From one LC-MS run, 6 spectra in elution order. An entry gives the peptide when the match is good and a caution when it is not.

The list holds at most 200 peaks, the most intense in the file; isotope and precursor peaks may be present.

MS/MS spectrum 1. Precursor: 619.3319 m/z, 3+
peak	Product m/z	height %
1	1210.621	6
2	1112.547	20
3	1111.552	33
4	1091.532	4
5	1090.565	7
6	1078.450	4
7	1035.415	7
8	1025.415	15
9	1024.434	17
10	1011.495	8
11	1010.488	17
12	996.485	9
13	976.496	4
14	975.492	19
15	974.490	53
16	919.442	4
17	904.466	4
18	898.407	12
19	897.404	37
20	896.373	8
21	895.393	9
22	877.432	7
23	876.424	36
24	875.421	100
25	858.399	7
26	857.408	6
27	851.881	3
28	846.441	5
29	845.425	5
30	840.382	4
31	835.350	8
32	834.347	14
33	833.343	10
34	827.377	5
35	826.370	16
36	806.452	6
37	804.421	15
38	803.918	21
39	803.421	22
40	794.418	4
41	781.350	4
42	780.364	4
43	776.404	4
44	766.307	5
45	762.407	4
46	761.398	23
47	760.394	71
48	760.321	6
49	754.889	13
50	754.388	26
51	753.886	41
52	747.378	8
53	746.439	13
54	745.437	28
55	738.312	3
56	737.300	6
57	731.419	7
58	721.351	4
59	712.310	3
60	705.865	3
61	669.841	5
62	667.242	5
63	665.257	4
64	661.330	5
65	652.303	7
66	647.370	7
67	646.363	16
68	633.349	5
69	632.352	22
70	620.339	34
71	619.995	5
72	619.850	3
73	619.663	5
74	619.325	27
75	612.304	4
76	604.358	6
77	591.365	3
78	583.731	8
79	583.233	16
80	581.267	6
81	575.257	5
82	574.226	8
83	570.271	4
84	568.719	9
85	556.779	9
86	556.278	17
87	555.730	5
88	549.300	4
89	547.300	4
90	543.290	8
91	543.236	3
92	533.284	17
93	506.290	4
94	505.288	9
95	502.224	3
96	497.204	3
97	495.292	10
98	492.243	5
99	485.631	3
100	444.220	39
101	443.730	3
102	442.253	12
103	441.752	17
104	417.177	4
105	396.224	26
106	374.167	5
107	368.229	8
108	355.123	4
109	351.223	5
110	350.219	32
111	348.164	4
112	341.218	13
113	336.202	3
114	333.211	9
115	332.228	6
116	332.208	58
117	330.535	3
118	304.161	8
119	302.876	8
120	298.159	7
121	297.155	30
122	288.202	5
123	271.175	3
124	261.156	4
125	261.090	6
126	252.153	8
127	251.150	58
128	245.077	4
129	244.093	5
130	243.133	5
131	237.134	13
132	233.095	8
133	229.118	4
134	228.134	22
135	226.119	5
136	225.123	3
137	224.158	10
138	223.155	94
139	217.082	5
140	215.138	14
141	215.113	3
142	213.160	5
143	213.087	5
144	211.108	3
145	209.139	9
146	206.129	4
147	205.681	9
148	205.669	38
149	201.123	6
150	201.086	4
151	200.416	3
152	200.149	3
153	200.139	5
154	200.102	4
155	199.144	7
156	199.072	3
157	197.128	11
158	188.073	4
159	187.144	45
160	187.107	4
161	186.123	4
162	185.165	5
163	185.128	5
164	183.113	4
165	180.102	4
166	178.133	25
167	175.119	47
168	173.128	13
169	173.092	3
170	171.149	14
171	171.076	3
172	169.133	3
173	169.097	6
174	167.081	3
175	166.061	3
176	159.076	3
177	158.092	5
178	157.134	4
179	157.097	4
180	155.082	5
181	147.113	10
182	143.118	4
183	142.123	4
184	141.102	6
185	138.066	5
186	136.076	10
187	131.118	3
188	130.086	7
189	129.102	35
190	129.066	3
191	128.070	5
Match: HIVPAQVHVN[Deamidated]GGALASER
Confidence in the match: 0.99
Other candidates: none in contention
Chemical formula: C80H130N26O25
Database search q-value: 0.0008
Protein: Tensin-1 (Tns1, E9Q0S6)
Species: Mus musculus
Labelled peaks:
int. GA	129.07
int. PA-CO	141.10
int. AL-CO	157.13
y1-NH3	158.09
int. AS	159.08
int. PA	169.10
int. VP-CO	169.13
y1	175.12
int. AL	185.13
int. IV-CO	185.17
int. VP	197.13
int. SE-H2O	199.07
int. AQ	200.10
int. QV-CO	200.14
int. VH-CO	209.14
int. IV	213.16
int. SE	217.08
a2	223.16
a2 M+1	224.16
int. QV	228.13
int. VH	237.13
b2	251.15
b2 M+1	252.15
int. PAQ	297.16
int. PAQ M+1	298.16
y2	304.16
b3-H2O	332.21
b3-H2O M+1	333.21
int. VHV	336.20
b3	350.22
b3 M+1	351.22
y3-NH3	374.17
int. VPAQ	396.22
b8²⁺	441.75
b8²⁺ M+1	442.25
y4-H2O	444.22
int. PAQVH	533.28
y11²⁺	556.28
y11²⁺ M+1	556.78
int. PAQVHV	632.35
int. PAQVHV M+1	633.35
b6	646.36
b6 M+1	647.37
y13-NH3²⁺	661.33
y13²⁺	669.84
b7	745.44
b7 M+1	746.44
y15²⁺	753.89
y15²⁺ M+1	754.39
y15²⁺ M+2	754.89
y8	760.39
y8 M+1	761.40
y8 M+2	762.41
y16-H2O²⁺	794.42
y16²⁺	803.42
y16²⁺ M+1	803.92
y16²⁺ M+2	804.42
y9-H2O	857.41
y9-NH3	858.40
y9	875.42
y9 M+1	876.42
y9 M+2	877.43
y10	974.49
y10 M+1	975.49
y10 M+2	976.50
y11	1111.55
y11 M+1	1112.55
b12	1210.62

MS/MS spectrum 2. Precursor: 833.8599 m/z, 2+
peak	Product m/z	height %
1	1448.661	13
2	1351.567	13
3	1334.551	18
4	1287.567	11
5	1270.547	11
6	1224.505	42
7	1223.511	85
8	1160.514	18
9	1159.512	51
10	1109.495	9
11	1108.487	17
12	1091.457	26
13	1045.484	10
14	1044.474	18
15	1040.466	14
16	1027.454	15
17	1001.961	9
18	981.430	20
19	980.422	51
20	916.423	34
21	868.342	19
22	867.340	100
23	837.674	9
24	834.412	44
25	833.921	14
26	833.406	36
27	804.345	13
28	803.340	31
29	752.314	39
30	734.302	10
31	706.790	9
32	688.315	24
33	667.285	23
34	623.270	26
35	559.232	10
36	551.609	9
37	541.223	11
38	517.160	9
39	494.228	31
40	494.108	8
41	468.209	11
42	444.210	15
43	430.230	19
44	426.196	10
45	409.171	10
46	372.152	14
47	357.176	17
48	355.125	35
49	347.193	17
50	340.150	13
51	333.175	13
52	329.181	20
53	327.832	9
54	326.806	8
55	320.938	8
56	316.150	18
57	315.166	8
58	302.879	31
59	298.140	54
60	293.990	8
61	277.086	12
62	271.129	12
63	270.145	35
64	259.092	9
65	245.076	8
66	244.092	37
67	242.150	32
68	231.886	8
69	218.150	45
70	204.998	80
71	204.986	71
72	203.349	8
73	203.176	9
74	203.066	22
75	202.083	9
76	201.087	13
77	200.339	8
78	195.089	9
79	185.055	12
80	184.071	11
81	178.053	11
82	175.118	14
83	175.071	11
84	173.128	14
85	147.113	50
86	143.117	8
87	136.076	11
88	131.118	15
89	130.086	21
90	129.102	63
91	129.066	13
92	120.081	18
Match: N[Deamidated]SLQDQLDEEM[Oxidation]EAK
Confidence in the match: 0.98
Other candidates: none in contention
Chemical formula: C66H107N17O31S
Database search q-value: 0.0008
Protein: Myosin-11 (Myh11, O08638)
Species: Mus musculus
Labelled peaks:
y1-H2O	129.10
y1-NH3	130.09
y1	147.11
a2	175.07
b2-H2O	185.06
int. EA	201.09
b2	203.07
y2	218.15
int. LQ	242.15
int. QD	244.09
int. DE	245.08
int. EE	259.09
int. EM[Oxidation]	277.09
b3-H2O	298.14
b3	316.15
y3-H2O	329.18
y3	347.19
int. LQD	357.18
int. QDQ	372.15
b4-H2O	426.20
y4-CH4SO	430.23
b4	444.21
y4	494.23
b5-H2O	541.22
b5	559.23
y5	623.27
y11-H2O²⁺	667.29
y6-CH4SO	688.32
y6-H2O	734.30
y6	752.31
y7-CH4SO	803.34
y7-CH4SO M+1	804.35
y7	867.34
y7 M+1	868.34
y8-CH4SO	916.42
y8	980.42
y8 M+1	981.43
y9-NH3	1091.46
y9	1108.49
y9 M+1	1109.50
y10-CH4SO	1159.51
y10-CH4SO M+1	1160.51
y10	1223.51
y10 M+1	1224.51
y11-CH4SO	1287.57
y11-NH3	1334.55
y11	1351.57

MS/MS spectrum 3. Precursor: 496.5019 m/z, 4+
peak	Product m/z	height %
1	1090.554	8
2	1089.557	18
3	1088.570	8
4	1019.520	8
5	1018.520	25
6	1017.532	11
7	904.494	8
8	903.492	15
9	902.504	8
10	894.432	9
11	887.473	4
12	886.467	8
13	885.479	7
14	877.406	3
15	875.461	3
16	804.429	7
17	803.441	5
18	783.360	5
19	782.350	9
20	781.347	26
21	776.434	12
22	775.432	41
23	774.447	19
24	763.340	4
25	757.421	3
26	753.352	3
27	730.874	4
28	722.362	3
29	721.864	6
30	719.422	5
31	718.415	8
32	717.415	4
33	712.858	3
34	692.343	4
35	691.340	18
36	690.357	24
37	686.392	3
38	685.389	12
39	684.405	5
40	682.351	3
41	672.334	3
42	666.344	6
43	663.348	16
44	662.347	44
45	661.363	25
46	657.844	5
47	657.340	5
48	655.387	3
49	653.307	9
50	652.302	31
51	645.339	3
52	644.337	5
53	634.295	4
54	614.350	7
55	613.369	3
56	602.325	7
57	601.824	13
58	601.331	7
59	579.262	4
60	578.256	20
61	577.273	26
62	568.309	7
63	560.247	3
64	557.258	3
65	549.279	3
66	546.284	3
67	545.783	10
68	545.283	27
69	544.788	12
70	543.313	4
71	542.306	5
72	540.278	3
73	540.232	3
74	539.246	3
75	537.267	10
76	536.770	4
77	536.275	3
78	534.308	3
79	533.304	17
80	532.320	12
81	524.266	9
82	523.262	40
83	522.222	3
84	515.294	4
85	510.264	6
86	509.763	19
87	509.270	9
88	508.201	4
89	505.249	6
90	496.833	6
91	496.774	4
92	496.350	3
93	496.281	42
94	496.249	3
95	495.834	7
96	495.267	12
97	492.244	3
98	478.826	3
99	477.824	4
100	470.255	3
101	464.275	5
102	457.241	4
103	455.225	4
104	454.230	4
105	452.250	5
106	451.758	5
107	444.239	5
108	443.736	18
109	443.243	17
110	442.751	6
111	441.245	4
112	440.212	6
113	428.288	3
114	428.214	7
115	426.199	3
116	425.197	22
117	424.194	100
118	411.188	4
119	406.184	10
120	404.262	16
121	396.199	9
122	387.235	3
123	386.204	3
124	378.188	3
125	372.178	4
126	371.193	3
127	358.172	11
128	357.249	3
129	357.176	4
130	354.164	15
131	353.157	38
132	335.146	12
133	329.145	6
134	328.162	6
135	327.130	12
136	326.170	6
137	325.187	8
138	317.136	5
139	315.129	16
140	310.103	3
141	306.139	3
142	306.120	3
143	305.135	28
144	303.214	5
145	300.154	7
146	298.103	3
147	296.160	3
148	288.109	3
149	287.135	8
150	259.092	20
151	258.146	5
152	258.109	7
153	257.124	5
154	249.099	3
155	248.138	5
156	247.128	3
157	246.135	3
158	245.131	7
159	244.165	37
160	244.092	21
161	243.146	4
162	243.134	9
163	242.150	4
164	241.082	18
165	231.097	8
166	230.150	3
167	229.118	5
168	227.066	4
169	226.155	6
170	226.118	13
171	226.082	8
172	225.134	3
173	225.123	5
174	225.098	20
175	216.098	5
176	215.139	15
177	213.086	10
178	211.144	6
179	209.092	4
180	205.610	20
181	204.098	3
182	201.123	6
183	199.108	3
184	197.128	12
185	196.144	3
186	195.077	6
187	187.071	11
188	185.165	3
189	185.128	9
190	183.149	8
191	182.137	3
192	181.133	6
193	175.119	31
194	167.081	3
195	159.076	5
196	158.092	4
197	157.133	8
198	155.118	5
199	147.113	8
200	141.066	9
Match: HSQAVEELADQLEQ[Deamidated]TKR
Confidence in the match: 0.95
Other candidates: none in contention
Chemical formula: C82H135N25O32
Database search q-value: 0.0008
Protein: Myosin-9 (Myh9, Q8VDD5)
Species: Mus musculus
Labelled peaks:
int. LA-CO	157.13
y1-NH3	158.09
int. AD-CO	159.08
y1	175.12
int. LA	185.13
int. AD	187.07
int. VE-CO	201.12
int. Q[Deamidated]T-H2O	213.09
int. EL-CO	215.14
int. SQ	216.10
b2	225.10
int. EL-H2O	225.12
int. VE	229.12
int. TK	230.15
int. Q[Deamidated]T	231.10
int. EE-H2O	241.08
int. QL	242.15
int. EL	243.13
int. DQ	244.09
int. EE	259.09
int. SQA	287.14
int. AVE	300.15
y2	303.21
int. ADQ	315.13
b3-H2O	335.15
b3	353.16
int. EEL-H2O	354.16
int. DQL	357.18
int. QLE	371.19
int. EEL	372.18
int. SQAV	386.20
y3-NH3	387.24
a4	396.20
y3	404.26
b4-H2O	406.18
b4	424.19
b4 M+1	425.20
b4 M+2	426.20
int. QAVE	428.21
y7-H2O²⁺	443.24
y7-NH3²⁺	443.74
y7-NH3²⁺ M+1	444.24
y7²⁺	452.25
prec-NH3⁴⁺	492.24
a5	495.27
b5-H2O	505.25
y8²⁺	509.76
y8²⁺ M+1	510.26
y4-H2O	515.29
b5	523.26
b5 M+1	524.27
y4	533.30
y4 M+1	534.31
y9-H2O²⁺	536.28
y9-NH3²⁺	536.77
y9²⁺	545.28
y9²⁺ M+1	545.78
y9²⁺ M+2	546.28
y10²⁺	601.82
y10²⁺ M+1	602.33
b6-H2O	634.30
y5-H2O	644.34
y5-H2O M+1	645.34
b6	652.30
b6 M+1	653.31
y11-H2O²⁺	657.34
y11-H2O²⁺ M+1	657.84
y5	662.35
y5 M+1	663.35
y11²⁺	666.34
y12-H2O²⁺	721.86
y12-H2O²⁺ M+1	722.36
a7	753.35
y6-H2O	757.42
b7-H2O	763.34
y6	775.43
y6 M+1	776.43
b7	781.35
b7 M+1	782.35
b7 M+2	783.36
b8-NH3	877.41
y7-H2O	885.48
y7-NH3	886.47
y7-NH3 M+1	887.47
b8	894.43
y7	903.49
y7 M+1	904.49
y8	1018.52
y8 M+1	1019.52
y9	1089.56
y9 M+1	1090.55

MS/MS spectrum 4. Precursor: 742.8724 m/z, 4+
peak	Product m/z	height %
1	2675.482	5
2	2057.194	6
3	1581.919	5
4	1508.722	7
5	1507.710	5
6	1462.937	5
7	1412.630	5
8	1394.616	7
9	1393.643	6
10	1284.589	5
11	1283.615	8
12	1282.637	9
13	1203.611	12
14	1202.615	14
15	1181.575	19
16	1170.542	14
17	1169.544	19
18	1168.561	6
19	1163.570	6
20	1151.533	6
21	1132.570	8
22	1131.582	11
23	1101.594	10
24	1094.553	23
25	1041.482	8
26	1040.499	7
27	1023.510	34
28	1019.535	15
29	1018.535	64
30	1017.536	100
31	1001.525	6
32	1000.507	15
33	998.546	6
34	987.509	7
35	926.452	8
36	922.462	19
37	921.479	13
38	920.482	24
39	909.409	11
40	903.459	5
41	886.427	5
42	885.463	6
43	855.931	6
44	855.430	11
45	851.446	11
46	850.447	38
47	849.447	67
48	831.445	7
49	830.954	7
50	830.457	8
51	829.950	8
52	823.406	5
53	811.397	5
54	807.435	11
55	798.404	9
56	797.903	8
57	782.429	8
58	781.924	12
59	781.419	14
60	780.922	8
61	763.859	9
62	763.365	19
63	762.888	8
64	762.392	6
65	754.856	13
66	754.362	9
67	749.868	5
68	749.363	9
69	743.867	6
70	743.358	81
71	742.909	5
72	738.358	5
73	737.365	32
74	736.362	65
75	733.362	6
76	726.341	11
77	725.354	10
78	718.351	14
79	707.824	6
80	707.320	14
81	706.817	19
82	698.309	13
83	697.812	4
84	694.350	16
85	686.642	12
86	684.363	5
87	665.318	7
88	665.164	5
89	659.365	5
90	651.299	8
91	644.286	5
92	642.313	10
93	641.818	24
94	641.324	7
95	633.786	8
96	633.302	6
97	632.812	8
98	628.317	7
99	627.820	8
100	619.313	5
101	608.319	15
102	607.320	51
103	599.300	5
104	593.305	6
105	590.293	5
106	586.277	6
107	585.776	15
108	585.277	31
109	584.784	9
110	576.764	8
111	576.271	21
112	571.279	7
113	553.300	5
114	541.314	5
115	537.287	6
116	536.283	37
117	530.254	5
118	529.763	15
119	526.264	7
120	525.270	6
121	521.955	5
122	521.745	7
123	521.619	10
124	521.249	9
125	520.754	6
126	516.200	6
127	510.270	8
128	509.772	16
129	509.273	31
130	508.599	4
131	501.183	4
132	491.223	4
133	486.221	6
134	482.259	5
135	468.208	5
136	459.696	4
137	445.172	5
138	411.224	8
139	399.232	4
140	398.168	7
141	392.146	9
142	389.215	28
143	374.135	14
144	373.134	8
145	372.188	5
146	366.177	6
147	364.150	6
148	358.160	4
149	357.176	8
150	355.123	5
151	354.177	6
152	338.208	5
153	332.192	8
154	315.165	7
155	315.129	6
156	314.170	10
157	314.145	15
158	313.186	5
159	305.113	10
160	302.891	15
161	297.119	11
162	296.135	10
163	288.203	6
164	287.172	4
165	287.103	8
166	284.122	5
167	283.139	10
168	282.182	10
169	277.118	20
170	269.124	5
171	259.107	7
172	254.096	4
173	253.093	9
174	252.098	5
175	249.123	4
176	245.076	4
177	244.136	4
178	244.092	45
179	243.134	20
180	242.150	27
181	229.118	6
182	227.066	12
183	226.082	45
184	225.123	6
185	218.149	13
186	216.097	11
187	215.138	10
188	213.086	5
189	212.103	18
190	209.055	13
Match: ENPN[Deamidated]ANKGTLEDQIIQANPALEAFGNAK
Confidence in the match: 0.50
Other candidates: ENPNAN[Deamidated]KGTLEDQIIQANPALEAFGNAK - 0.45
Same sequence; the site is what is uncertain.
Protein: Myosin-6 (Myh6, Q02566)
Species: Mus musculus
Labelled peaks, assuming the first:
int. NP	212.10
int. PN[Deamidated]	213.09
int. TL	215.14
a2	216.10
y2	218.15
int. LE-H2O	225.12
b2-H2O	226.08
b2-NH3	227.07
int. QI	242.15
int. LE	243.13
b2	244.09
int. LE M+1	244.14
int. ED	245.08
int. PAL	282.18
int. ANP	283.14
int. PN[Deamidated]A	284.12
int. KGT	287.17
int. IQA	313.19
int. QAN	314.15
int. ALE	314.17
y3-NH3	315.17
y3	332.19
int. ANPA	354.18
int. EDQ-H2O	355.12
int. DQI	357.18
int. LED	358.16
y4-NH3	372.19
int. EDQ	373.13
y4	389.22
int. NPN[Deamidated]A	398.17
int. PALE	411.22
int. PALEA	482.26
int. LEDQ	486.22
y10²⁺	509.27
y10²⁺ M+1	509.77
y10²⁺ M+2	510.27
b10²⁺	520.75
int. PN[Deamidated]ANK	526.26
y5	536.28
y5 M+1	537.29
b11-H2O²⁺	576.27
b11-NH3²⁺	576.76
b11²⁺	585.28
b11²⁺ M+1	585.78
b11²⁺ M+2	586.28
y6-NH3	590.29
y6	607.32
y6 M+1	608.32
b12-H2O²⁺	633.79
b13-H2O²⁺	697.81
b13-NH3²⁺	698.31
b13²⁺	706.82
b13²⁺ M+1	707.32
b13²⁺ M+2	707.82
y7-H2O	718.35
y7	736.36
y7 M+1	737.37
b14²⁺	763.37
y8	849.45
y8 M+1	850.45
y8 M+2	851.45
y9-NH3	903.46
b9-H2O	909.41
y9	920.48
y9 M+1	921.48
y10-NH3	1000.51
y10	1017.54
y10 M+1	1018.54
y10 M+2	1019.54
b10	1040.50
y11	1131.58
b11-H2O	1151.53
b11	1169.54
b11 M+1	1170.54
b22²⁺	1181.58
y12	1202.62
y12 M+1	1203.61
b13-H2O	1394.62
b13	1412.63
b14-H2O	1507.71
b14-H2O M+1	1508.72

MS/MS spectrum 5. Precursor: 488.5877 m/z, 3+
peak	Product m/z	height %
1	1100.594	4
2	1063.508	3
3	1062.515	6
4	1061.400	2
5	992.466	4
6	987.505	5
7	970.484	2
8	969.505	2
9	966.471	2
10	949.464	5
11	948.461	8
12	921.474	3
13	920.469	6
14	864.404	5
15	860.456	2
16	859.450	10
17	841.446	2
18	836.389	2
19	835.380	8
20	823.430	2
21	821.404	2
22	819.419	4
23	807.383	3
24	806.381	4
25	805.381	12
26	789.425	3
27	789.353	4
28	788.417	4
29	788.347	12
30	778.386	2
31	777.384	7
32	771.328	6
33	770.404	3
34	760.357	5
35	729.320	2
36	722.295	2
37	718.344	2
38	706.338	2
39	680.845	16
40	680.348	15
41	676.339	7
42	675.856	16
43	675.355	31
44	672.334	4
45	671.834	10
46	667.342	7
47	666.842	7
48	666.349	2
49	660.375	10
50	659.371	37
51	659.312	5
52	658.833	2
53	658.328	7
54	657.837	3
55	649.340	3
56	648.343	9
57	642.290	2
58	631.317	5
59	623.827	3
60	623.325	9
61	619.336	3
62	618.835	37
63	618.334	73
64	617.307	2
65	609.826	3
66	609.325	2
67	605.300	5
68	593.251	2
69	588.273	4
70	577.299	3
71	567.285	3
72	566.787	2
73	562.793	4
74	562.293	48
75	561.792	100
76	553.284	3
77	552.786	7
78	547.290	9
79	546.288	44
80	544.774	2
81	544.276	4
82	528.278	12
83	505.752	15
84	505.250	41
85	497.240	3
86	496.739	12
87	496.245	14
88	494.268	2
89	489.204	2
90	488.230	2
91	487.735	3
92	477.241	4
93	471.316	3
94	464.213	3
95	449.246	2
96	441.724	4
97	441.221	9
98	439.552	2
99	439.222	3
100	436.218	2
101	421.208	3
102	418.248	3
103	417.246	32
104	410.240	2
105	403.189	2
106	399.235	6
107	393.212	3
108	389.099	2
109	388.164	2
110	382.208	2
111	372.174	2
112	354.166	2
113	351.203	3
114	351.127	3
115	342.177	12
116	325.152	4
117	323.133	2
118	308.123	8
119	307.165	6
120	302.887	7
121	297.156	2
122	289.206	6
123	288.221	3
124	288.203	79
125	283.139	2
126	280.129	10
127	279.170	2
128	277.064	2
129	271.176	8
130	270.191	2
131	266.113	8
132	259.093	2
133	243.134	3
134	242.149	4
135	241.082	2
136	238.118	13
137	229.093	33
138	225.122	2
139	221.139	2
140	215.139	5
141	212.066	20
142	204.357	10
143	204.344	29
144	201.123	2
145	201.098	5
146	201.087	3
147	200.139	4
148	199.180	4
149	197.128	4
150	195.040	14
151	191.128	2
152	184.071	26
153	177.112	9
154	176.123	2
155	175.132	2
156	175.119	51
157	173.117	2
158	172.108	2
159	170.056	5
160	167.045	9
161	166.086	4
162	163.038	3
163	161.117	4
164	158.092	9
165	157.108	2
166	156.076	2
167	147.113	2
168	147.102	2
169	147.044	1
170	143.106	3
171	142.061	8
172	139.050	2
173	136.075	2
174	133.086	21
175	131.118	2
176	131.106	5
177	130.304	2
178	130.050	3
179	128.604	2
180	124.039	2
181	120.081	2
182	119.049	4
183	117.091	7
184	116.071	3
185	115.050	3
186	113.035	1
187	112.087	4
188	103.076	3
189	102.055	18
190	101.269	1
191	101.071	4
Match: unknown

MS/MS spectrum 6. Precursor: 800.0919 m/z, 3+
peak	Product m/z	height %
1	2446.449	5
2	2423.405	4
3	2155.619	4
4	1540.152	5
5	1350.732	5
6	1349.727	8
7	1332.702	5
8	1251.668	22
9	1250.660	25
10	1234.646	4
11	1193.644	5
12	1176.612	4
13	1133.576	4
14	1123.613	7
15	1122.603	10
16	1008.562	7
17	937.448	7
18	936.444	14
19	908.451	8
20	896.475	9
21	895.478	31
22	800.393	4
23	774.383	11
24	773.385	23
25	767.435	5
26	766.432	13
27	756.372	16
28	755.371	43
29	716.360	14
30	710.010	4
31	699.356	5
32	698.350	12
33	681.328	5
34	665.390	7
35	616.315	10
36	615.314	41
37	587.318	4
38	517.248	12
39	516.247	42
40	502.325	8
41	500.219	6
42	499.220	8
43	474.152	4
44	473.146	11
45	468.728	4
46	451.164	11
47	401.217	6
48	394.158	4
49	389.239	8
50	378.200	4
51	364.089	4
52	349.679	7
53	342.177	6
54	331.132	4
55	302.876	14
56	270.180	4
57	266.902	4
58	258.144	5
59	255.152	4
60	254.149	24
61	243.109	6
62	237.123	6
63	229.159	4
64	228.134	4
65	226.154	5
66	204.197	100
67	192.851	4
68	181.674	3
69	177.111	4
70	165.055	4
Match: [Delta:H(2)C(2)]-INFDVTGYIVGANIETYLLEK
Confidence in the match: 0.90
Other candidates: none in contention
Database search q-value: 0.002
Labelled peaks:
a2	226.15
int. NI	228.13
b2-NH3	237.12
int. GAN	243.11
b2	254.15
b2 M+1	255.15
y2-H2O	258.14
int. IVG	270.18
int. VGAN	342.18
int. TYL	378.20
y3	389.24
int. ETY	394.16
b3	401.22
b4-NH3	499.22
y4	502.33
b4	516.25
b4 M+1	517.25
a5	587.32
b5	615.31
b5 M+1	616.32
y5	665.39
b6-H2O	698.35
b6-H2O M+1	699.36
b6	716.36
b7-H2O	755.37
b7-H2O M+1	756.37
y6	766.43
y6 M+1	767.44
b7	773.39
b7 M+1	774.38
y7	895.48
y7 M+1	896.48
a8	908.45
b8	936.44
b8 M+1	937.45
y8	1008.56
y9	1122.60
y9 M+1	1123.61
y10-NH3	1176.61
y10	1193.64
y11	1250.66
y11 M+1	1251.67
y12-NH3	1332.70
y12	1349.73
y12 M+1	1350.73

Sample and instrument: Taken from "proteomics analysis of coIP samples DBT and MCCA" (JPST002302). Sample: Mus musculus. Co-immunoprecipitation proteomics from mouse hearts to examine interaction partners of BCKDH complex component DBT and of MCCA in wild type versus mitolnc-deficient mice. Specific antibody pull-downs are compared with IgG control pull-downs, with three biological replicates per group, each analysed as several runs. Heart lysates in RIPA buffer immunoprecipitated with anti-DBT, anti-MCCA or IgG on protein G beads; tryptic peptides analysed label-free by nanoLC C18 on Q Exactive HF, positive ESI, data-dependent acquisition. Sample details: treatment: IgG control pull-down. Proteins were subjected to digestion with trypsin. Ion dissociation was performed by HCD.